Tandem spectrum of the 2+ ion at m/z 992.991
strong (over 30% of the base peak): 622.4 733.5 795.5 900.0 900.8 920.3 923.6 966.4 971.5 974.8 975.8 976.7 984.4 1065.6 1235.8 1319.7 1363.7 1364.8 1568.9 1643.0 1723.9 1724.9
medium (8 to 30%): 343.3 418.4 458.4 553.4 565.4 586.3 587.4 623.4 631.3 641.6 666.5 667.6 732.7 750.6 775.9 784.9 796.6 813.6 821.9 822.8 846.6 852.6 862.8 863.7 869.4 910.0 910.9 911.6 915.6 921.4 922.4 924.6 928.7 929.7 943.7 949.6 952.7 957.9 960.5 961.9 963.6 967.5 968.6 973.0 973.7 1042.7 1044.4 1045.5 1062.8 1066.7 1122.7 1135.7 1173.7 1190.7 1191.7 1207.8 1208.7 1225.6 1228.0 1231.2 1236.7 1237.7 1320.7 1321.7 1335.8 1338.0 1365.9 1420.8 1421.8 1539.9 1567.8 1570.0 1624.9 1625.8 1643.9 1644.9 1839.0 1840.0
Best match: (+57.02)-ERPPEEGAAAGLQGFGVDK (50%); or E(+57.02)RPPEEGAAAGLQGFGVDK (20%); or anything else (30%)
The doubt is over which residue is modified.
Marked peaks for the leading candidate: b2 at 343.3; y4 at 418.4; y5 at 565.4; y6 at 622.4; y6 M+1 at 623.4; b5 at 666.5; y7 at 750.6; b6 at 795.5; b6 M+1 at 796.6; y8-NH3 at 846.6; b7 at 852.6; y8 at 863.7; y18^2 at 900.0; b18^2 or y9 at 920.3; b8 at 923.6; b8 M+1 at 924.6; precursor-H2O^2 at 984.4; y11 at 1062.8; b10 at 1065.6; b10 M+1 at 1066.7; b11 at 1122.7; y13-NH3 at 1173.7; y13 at 1190.7; y13 M+1 at 1191.7; b12 at 1235.8; b12 M+1 at 1236.7; y14 at 1319.7; y14 M+1 at 1320.7; b13 at 1363.7; b13 M+1 at 1364.8; b14 at 1420.8; b14 M+1 at 1421.8; b15 at 1567.8; b15 M+1 at 1568.9; b16 at 1624.9; b16 M+1 at 1625.8; y17 at 1643.0; y17 M+1 at 1643.9; b17 at 1723.9; b17 M+1 at 1724.9; b18 at 1839.0; b18 M+1 at 1840.0

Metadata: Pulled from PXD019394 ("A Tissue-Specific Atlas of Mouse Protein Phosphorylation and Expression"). Species of origin: Mus musculus. Part of a tissue atlas of mouse protein expression and phosphorylation across nine tissues. These runs hold brain protein expression profiled by GeLC-MS, with 12 gel slices, and testis phosphoproteome profiled by SCX fractionation and IMAC enrichment, with 12 fractions each injected twice. Experimental condition: run type: fraction series; material: brain; extract: whole proteome, in-gel tryptic digest; fraction: 12. Digestion: trypsin. Fragmentation was carried out by CID, with LTQ Orbitrap as the instrument. MS2 resolution: low (0.5 m/z tolerance).